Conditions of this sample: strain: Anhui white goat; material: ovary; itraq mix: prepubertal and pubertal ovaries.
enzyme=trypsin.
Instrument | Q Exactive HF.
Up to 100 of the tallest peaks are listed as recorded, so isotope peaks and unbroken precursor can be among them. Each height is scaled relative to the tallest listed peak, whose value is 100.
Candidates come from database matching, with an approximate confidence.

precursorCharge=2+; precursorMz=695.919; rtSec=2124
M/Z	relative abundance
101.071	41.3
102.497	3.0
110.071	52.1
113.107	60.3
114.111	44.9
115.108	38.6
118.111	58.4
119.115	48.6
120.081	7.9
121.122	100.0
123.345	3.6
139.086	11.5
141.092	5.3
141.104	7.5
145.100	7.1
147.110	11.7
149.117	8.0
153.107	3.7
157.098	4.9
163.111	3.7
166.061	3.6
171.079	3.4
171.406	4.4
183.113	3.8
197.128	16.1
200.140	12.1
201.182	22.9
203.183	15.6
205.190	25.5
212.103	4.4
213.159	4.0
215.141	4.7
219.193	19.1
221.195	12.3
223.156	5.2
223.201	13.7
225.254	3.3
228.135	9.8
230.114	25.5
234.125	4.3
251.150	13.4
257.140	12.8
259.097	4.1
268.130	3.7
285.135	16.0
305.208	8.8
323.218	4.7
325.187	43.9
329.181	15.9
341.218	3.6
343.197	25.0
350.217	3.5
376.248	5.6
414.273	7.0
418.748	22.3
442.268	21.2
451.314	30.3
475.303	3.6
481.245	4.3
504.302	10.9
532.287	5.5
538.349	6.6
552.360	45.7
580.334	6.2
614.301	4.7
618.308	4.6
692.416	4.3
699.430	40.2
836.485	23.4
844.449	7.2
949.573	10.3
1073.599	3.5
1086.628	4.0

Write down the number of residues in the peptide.
A total of 9 residues.

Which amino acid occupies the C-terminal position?
It is lysine (K).

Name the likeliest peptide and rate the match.
- ITQVLHFTK(+304.21)	99%

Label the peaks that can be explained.
reporter ion	121.122
reporter ion	113.107
reporter ion	118.111
imm H	110.071
reporter ion	119.115
y2+	552.360
reporter ion	114.111
b3-H2O+	325.187
imm Q	101.071
y3+	699.430
reporter ion	115.108
y1+	451.314
internal-TQ	230.114
b3+	343.197
y4+	836.485
y4++	418.748
b4+	442.268
b2-H2O+	197.128
internal-HF	285.135
internal-TQV	329.181
internal-LH	251.150
internal-HF-CO	257.140
internal-QV-CO	200.140
y5+	949.573
internal-QV	228.135
whole tag	305.208
y7-NH3++	580.334
internal-LH-CO	223.156
b2+	215.141
internal-TQ-H2O	212.103
b6+	692.416
internal-VL	213.159
internal-QVL	341.218
internal-VLH	350.217

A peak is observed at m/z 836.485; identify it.
What appears at m/z 836.485 is y4+, namely the last 4 residues (HFTK), charge 1+.

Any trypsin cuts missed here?
Zero missed sites.

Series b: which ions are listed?
b2, b3, b4 and b6.

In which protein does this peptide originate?
Uncharacterized protein (LOC102189753, A0A452FKE5), residues 1627 to 1635 (shared; other genes: 1).